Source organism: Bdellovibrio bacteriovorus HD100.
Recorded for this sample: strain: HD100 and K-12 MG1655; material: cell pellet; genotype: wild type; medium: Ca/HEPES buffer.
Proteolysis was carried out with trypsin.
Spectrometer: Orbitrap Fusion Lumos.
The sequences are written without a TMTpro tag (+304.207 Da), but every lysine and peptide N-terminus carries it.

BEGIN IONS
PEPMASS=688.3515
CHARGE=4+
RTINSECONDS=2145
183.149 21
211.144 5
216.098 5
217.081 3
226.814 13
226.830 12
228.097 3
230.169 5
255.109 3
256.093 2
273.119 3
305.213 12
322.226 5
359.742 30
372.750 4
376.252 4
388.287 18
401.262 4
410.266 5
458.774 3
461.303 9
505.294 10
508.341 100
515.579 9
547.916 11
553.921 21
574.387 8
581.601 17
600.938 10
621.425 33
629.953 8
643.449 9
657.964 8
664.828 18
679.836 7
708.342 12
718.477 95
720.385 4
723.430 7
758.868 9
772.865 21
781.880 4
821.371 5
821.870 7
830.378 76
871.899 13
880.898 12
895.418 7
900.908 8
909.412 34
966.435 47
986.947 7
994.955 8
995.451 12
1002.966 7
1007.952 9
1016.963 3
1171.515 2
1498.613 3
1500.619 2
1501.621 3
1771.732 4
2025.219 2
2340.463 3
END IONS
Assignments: 183.15 [int(PI-CO)], 211.14 [int(PI)], 216.10 [int(QS)], 217.08 [int(ES)], 255.11 [int(TGN-H2O)], 273.12 [int(TGN)], 305.21 [intact tag], 359.74 [y4++], 376.25 [b1], 401.26 [y5-H2O++], 410.27 [y5++], 458.77 [y6-NH3++], 505.29 [b2], 508.34 [y2], 515.58 [b11+++], 553.92 [b12+++], 621.43 [y3], 643.45 [int(PIK)], 664.83 [b9++], 708.34 [b10++], 718.48 [y4], 720.39 [b4], 772.87 [b11++], 821.37 [b12-H2O++], 821.87 [b12-NH3++], 830.38 [b12++], 871.90 [b13-H2O++], 880.90 [b13++], 900.91 [b14-NH3++], 909.41 [b14++], 966.44 [b15++], 1007.95 [b16-H2O++], 1016.96 [b16++]
Peptide matches:
- AEQSHREGESEDTGNTPIKG | secure
Precursor mass error: +0.2 ppm
Matched intensity: 75%
Backbone bonds with an ion: 13 of 19
Protein: Uncharacterized protein (Bd2915, Q6MJ68)
Taxon: Bdellovibrio bacteriovorus
Measured neutral mass: 2749.377 Da
Residues the ladder does not order: Q3-S4, H5-E9, K19-G20